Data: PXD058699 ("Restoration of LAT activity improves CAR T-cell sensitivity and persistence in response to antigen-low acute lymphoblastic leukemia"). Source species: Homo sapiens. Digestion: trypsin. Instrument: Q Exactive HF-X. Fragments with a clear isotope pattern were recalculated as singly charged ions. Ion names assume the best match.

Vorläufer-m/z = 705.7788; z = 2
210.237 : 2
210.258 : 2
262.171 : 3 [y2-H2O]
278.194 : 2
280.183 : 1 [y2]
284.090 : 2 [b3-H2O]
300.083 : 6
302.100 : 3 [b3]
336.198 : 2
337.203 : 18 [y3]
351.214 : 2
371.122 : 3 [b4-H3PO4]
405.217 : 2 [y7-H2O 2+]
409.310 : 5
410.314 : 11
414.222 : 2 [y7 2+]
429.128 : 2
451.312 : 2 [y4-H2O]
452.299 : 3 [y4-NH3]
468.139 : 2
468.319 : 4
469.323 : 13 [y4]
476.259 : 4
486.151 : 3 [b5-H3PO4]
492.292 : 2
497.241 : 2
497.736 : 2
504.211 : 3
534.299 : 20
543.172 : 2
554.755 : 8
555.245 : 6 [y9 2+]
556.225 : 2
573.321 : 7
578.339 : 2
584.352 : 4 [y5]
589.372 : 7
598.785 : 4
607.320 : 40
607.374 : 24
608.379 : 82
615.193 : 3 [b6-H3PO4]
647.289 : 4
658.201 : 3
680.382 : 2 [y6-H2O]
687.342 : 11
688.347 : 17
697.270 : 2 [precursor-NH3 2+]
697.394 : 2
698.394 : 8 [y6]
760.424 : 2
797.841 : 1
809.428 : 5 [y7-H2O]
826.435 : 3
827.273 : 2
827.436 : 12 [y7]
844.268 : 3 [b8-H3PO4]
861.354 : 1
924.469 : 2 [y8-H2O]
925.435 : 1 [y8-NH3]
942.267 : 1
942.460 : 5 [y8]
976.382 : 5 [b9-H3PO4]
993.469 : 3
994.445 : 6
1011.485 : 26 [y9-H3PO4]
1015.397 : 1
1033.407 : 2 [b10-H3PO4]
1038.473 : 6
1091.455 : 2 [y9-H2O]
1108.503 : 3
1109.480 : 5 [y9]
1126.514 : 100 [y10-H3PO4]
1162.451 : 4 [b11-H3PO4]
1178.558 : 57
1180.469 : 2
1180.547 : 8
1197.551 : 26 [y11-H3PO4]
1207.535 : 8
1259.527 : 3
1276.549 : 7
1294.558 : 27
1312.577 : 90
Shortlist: {"DADS(ph)DENDK(+4)GEK(+4)": "near certain, 99%"}
PTMs: phosphorylation on S4, a SILAC label on K9 and a SILAC label on K12
Chemical formula: C50H72[2H]8N15O30P
Theoretical neutral mass: 1409.5435 Da
Intensity explained: 35%
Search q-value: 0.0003
Organism: Homo sapiens
Neutral mass: 1409.543 Da
Residues whose order the peaks leave open: D1-D3, E11-K12